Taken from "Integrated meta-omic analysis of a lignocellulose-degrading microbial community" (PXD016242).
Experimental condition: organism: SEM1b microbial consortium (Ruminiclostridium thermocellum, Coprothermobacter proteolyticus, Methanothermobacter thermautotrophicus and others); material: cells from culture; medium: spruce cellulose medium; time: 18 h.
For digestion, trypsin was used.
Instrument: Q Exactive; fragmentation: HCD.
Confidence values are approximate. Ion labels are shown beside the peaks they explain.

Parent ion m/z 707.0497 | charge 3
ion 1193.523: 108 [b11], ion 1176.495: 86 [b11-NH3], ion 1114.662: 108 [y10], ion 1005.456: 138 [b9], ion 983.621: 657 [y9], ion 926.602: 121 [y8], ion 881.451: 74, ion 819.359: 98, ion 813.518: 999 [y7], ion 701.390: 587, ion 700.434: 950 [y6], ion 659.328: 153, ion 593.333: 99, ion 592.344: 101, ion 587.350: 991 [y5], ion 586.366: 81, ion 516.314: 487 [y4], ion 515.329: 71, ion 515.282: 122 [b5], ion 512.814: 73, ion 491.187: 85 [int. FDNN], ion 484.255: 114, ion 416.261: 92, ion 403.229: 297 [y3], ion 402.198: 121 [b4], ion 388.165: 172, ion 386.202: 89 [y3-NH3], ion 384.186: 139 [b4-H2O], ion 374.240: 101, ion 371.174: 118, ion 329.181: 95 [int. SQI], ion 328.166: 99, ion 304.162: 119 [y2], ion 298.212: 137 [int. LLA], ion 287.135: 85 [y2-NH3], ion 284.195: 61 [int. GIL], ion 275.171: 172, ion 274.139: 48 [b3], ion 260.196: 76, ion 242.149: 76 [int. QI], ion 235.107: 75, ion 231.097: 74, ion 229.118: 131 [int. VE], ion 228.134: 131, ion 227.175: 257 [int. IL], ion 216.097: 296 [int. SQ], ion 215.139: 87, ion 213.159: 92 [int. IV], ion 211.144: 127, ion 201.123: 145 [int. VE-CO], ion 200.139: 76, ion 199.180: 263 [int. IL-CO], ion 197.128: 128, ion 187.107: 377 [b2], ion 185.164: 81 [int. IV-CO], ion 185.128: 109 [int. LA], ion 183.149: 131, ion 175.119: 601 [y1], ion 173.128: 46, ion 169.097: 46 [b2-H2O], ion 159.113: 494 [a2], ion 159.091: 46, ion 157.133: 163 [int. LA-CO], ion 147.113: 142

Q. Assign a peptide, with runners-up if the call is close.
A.
#1 SVSQIFDNNMGILLAIVER (90%)

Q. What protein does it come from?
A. Trk system potassium uptake protein TrkA (Cthe_3183, A3DK99, Acetivibrio thermocellus), residues 169 to 187.

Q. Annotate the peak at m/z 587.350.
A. m/z 587.350, ion y5, the last 5 residues (AIVER), charge 1+.

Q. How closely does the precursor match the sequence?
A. The m/z calculates to 707.0454, so the error is +6.1 ppm.